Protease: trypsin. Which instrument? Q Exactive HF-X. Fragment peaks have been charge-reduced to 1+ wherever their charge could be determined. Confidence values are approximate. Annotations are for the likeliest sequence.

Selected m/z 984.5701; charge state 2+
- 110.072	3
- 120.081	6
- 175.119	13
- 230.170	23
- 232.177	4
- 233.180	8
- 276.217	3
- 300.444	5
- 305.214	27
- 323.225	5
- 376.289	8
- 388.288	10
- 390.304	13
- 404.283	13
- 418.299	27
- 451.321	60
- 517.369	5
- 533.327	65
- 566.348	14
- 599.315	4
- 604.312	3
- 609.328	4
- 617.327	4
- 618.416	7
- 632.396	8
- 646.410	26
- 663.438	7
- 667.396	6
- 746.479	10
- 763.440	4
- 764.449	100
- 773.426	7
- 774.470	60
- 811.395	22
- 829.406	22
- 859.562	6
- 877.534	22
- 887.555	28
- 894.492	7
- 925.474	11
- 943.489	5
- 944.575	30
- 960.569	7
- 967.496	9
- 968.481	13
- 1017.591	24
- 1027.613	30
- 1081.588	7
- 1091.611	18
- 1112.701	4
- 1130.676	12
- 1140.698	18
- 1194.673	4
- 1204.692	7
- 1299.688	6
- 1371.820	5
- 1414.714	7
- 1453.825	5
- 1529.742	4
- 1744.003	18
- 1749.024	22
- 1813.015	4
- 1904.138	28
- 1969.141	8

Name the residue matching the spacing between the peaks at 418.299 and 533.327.
Gap 115.028: aspartate (D), residue mass 115.027.

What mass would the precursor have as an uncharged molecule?
It comes to 1967.126 Da, via (m/z − 1.00728) × 2.

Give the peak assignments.
305.214 is tag ion, 390.304 is a1, 418.299 is b1, 451.321 is y1, 533.327 is b2, 566.348 is y2, 618.416 is a3, 646.410 is b3, 667.396 is y3, 746.479 is a4, 764.449 is y4, 774.470 is b4, 859.562 is a5, 877.534 is y5, 887.555 is b5, 944.575 is b6, 960.569 is y6-CH4SO, 1017.591 is y7-CH4SO, 1027.613 is b7-CH4SO, 1081.588 is y7, 1091.611 is b7, 1130.676 is y8-CH4SO, 1140.698 is b8-CH4SO, 1194.673 is y8, 1204.692 is b8, 1371.820 is y10-CH4SO, 1453.825 is b11-CH4SO

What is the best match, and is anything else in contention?
#1 (tmtpro)-LDLQLGM(ox)LPTDK(tmtpro), probability 0.99

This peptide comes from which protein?
Protein phosphatase 1 regulatory subunit 3A (PPP1R3A, Q16821), residues 862 to 873.